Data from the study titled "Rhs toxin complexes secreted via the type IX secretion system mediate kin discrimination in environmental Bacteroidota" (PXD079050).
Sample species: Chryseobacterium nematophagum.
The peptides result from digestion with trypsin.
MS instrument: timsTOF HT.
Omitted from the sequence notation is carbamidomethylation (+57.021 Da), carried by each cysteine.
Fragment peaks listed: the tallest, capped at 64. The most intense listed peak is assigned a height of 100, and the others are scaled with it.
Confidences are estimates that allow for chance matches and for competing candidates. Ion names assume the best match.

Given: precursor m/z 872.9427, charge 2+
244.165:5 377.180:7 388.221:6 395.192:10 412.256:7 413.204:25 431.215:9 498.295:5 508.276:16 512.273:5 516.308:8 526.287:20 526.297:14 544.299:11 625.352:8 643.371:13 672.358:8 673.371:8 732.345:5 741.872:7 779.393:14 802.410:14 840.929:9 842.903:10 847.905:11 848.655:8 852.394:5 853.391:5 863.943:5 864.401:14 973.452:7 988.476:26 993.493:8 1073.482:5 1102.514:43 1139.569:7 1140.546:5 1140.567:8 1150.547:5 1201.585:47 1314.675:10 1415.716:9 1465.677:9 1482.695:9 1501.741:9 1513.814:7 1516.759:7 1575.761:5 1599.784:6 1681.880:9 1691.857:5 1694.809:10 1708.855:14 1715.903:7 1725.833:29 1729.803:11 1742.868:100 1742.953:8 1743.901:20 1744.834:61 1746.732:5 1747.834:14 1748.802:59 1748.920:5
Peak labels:
mz,ion
244.165,y2
412.256,y4
413.204,b4-H2O
431.215,b4
526.287,b5-H2O
526.297,y5
544.299,b5
625.352,b6-H2O
643.371,b6
673.371,y6
802.410,y7
863.943,prec-H2O++
988.476,y9
1102.514,y10
1201.585,y11
1314.675,y12
1415.716,y13
Matches:
* ELSTIVNGEEFNPAPK (prob. 99%)
PTMs: none
Calculated mass: 1743.8679 Da
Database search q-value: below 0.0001
Protein match: PorV/PorQ family protein (D1631_04900, A0A3M7LFF3)
Protein's organism: Chryseobacterium nematophagum
Precursor neutral mass: 1743.871 Da
Residues whose order the peaks leave open: E1-S3, G8-E9, P13-A14, P15-K16